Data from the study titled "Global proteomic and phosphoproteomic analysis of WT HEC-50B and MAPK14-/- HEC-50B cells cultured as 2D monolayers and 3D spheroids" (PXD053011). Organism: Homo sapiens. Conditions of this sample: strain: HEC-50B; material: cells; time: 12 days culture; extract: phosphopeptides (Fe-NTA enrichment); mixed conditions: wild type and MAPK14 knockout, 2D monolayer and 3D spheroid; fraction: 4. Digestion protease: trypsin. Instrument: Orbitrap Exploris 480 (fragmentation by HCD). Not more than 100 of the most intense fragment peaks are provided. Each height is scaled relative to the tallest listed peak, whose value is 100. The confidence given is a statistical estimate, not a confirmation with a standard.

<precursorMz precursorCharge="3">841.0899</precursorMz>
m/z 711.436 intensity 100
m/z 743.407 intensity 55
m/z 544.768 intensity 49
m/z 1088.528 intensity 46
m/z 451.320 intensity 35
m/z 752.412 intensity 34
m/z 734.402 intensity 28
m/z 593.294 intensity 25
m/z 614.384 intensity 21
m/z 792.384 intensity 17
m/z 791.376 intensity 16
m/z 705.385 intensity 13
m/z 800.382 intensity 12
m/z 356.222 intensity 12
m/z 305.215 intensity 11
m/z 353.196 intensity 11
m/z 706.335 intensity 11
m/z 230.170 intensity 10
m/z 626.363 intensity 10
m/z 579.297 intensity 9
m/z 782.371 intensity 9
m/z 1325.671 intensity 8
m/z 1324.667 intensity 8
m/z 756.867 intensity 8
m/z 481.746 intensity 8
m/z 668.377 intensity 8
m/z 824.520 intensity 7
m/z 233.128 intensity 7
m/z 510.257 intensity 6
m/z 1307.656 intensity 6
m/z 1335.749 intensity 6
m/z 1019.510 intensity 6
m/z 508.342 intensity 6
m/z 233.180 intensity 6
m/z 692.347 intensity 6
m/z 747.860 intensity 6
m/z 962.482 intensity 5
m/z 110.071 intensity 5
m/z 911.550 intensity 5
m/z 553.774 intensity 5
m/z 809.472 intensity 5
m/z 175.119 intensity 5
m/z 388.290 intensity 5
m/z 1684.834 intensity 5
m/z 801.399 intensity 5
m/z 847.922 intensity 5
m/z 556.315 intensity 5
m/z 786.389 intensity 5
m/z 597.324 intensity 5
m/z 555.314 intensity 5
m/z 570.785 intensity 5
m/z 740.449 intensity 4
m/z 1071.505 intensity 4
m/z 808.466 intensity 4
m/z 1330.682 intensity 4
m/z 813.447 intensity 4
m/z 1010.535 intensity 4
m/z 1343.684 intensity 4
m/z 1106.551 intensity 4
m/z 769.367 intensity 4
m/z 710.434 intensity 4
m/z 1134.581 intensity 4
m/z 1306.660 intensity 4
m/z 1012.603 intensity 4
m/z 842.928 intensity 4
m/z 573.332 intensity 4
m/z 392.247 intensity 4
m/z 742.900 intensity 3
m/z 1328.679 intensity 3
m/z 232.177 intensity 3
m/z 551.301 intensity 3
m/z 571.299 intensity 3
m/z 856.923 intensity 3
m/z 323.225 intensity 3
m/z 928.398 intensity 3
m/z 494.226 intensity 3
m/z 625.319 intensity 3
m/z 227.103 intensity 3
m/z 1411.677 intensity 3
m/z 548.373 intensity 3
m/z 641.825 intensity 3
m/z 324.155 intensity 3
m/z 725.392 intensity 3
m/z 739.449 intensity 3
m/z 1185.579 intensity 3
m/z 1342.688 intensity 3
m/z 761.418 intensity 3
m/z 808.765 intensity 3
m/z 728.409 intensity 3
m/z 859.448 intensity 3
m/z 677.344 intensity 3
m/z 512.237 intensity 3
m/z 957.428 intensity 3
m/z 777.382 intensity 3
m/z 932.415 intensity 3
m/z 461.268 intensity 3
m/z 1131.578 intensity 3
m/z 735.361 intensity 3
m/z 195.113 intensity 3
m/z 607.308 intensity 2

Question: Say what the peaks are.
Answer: 195.11 (internal-PP) | 227.10 (internal-PE) | 305.22 (intact tag) | 324.16 (internal-PPE) | 353.20 (b3²⁺) | 356.22 (y3²⁺) | 451.32 (y1) | 481.75 (b5²⁺) | 510.26 (b6²⁺) | 512.24 (internal-PPETS) | 544.77 (b7-H3PO4²⁺) | 573.33 (b2-NH3) | 593.29 (b8-H3PO4²⁺) | 614.38 (y2) | 625.32 (internal-PPETSL) | 641.83 (b9-H3PO4²⁺) | 668.38 (y9²⁺) | 705.39 (b3) | 706.34 (b10-H3PO4²⁺) | 711.44 (y3) | 756.87 (b11-H3PO4²⁺) | 800.38 (b12-H3PO4²⁺) | 824.52 (y4) | 856.92 (b13-H3PO4²⁺) | 911.55 (y5) | 962.48 (b5) | 1012.60 (y6) | 1019.51 (b6) | 1088.53 (b7-H3PO4) | 1185.58 (b8-H3PO4) | 1335.75 (y9) | 1411.68 (b10-H3PO4)

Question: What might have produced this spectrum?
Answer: (tmtpro)-REDQEGS(ph)PPETSLPYK(tmtpro)
Confidence in the match: 99%

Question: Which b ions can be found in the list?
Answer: b3, b5 and b6.

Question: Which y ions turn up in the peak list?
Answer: y1, y2, y3, y4, y5, y6 and y9.

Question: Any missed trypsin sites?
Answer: 1, on the C-terminal side of R1.

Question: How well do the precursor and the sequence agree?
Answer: Theory gives m/z 841.0871; the error is then +3.3 ppm.